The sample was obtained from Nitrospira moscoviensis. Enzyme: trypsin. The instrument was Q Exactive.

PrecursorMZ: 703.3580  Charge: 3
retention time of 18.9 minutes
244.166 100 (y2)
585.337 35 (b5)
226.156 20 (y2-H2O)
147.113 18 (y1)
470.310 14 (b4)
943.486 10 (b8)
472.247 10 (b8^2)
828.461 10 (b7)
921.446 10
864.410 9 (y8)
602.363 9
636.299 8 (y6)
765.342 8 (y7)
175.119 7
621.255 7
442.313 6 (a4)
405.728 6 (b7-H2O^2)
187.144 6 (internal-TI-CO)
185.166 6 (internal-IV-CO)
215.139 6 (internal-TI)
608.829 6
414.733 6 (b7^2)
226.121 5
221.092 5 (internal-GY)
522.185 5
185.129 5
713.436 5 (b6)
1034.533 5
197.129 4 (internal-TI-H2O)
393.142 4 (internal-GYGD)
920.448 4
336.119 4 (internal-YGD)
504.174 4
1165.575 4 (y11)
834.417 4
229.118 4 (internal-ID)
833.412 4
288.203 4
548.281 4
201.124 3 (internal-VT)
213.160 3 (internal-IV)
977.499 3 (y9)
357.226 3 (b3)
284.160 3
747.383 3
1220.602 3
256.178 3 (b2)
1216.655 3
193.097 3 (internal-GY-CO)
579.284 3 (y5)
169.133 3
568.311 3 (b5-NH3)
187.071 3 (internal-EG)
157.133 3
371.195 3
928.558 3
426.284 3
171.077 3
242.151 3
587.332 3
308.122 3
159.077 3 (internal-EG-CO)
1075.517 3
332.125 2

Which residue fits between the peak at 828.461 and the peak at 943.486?
The gap equals 115.025 and corresponds to asparagine (N) with deamidation, which has a residue mass of 115.027.

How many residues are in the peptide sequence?
19 residues.

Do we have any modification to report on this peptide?
Yes, specifically deamidation on N8.

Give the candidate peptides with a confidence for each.
RVTIDKDN(+0.98)STIVEGYGDPK
Est. probability: 99%
Lower-ranked matches: none in contention

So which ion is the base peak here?
Identity of m/z 244.166: y2 - the last 2 residues (PK), charge 1+.

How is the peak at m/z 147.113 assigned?
That's y1 at m/z 147.113, in other words the last residue (K), charge 1+.